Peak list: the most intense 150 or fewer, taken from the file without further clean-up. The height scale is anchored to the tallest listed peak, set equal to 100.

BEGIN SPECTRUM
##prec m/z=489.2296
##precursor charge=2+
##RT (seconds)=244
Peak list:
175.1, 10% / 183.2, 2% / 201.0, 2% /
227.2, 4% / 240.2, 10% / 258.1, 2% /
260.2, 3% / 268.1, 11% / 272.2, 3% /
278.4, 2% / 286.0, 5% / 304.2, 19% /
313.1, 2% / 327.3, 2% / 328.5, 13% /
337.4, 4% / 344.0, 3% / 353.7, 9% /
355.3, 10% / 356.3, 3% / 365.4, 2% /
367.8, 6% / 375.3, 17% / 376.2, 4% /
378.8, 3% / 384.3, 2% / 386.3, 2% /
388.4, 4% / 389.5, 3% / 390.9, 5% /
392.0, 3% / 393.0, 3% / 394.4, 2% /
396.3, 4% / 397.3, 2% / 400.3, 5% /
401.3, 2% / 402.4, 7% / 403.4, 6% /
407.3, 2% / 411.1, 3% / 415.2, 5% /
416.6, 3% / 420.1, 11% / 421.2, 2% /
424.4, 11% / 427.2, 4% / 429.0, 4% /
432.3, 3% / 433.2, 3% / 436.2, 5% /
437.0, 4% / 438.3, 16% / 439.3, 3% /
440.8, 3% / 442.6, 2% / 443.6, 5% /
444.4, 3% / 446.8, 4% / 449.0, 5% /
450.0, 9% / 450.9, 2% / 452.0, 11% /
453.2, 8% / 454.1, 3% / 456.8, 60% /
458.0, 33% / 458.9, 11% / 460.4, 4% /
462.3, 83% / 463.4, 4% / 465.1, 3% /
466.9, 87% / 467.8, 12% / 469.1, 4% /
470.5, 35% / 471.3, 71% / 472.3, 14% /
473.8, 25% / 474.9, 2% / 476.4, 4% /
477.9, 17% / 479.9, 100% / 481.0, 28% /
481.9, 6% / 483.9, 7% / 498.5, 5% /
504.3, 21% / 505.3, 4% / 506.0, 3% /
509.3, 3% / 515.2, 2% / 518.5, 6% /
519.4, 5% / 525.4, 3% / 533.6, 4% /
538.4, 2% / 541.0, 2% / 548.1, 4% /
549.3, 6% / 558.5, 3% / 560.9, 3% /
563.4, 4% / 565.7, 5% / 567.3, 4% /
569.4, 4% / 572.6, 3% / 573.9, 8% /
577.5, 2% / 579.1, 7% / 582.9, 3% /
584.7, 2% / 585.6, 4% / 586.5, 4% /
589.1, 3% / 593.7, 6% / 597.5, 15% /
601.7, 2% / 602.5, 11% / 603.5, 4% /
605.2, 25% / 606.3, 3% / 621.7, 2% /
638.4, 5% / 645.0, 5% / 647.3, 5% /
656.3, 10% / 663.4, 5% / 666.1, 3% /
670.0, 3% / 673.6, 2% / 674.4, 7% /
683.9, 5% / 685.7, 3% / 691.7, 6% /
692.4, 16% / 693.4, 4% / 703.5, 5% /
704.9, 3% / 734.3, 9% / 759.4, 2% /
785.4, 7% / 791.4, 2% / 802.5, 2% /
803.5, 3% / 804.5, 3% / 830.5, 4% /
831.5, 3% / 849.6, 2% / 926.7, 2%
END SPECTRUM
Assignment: EGVSTEAER, 99%
PTMs: none
Monoisotopic mass: 976.4462 Da
Share of listed intensity explained: 21%
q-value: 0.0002
Protein's organism: Trypanosoma brucei
Precursor neutral mass: 976.445 Da
Order not fixed by the main ion series: E1-G2
Fragment ions:
  479.9 precursor-H2O(2+)
  605.2 y5
  504.3 y4
  304.2 y2
  375.3 y3
  692.4 y6
  268.1 b3-H2O
  355.3 b4-H2O
  656.3 b7-H2O
  175.1 y1
  376.2 y3 13C
  693.4 y6 13C
  505.3 y4 13C
  356.3 b4-H2O 13C
  606.3 y5 13C
  258.1 a3
  791.4 y7

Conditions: organism=Trypanosoma brucei brucei TREU927. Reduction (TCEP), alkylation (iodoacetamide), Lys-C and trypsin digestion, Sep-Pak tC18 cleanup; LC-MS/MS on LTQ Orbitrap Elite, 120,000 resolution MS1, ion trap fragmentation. Recorded for this sample: strain: TREU927; material: affinity-purified mitoribosomal small subunit assembly intermediate. The proteins underwent trypsin digestion. These spectra were measured on LTQ Orbitrap Elite. Fragments were measured at unit resolution, so match them within 0.5 m/z.